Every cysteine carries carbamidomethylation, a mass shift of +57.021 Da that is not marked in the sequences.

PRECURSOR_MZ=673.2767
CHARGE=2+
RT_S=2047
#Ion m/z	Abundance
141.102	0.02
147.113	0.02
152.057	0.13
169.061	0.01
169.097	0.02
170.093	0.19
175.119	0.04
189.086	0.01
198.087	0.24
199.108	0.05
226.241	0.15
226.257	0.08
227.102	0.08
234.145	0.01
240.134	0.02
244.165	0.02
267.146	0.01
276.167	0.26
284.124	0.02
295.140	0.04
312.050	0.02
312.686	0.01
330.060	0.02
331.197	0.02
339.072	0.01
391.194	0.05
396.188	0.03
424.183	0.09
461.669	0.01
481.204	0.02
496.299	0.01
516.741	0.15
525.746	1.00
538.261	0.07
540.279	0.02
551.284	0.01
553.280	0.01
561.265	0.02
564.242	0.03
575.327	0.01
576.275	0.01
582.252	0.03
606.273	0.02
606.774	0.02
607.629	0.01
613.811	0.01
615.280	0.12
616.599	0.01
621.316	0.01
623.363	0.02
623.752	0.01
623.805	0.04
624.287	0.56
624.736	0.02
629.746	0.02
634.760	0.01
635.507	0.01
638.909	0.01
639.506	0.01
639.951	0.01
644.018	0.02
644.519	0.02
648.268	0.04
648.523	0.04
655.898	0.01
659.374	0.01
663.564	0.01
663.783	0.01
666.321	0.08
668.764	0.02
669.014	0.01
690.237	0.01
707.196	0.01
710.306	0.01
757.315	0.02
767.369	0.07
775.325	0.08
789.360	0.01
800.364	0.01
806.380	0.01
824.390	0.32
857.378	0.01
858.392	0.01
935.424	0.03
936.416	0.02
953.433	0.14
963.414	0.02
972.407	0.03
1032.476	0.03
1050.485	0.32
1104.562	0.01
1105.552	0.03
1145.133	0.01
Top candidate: GS[Phospho]APEGTQFDTR (near certain)
Calculated monoisotopic mass: 1344.5347 Da | Error: +3.1 ppm | Matched intensity: 70%
Peaks accounted for:
y1: 175.119
y2: 276.167
y3: 391.194
y4: 538.261
y5: 666.321
y6: 767.369
y7: 824.390
y8: 953.433
y9: 1050.485
y9^2: 525.746
y10^2: 561.265
y7-18: 806.380
y8-18: 935.424
y9-18: 1032.476
y9-18^2: 516.741
b3-98: 198.087
b4-98: 295.140
b5-98: 424.183
b6-98: 481.204
b7-98: 582.252
b8-98: 710.306
b9-98: 857.378
b10-98: 972.407
prec-98^2: 624.287
internal AP-28: 141.102
internal AP: 169.097
internal PE-28: 199.108
internal PE: 227.102
internal PEG: 284.124

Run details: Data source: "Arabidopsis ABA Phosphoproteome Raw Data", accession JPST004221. The origin of the sample is Arabidopsis thaliana. Experimental condition: strain: Col-0; genotype: wild type; material: shoot; treatment: abscisic acid (ABA); dose: 50 µM; time: 90 min; extract: phosphopeptide enrichment (HAMMOC). The enzyme used for digestion was trypsin. The instrument in this experiment was Q Exactive; ions were fragmented by HCD.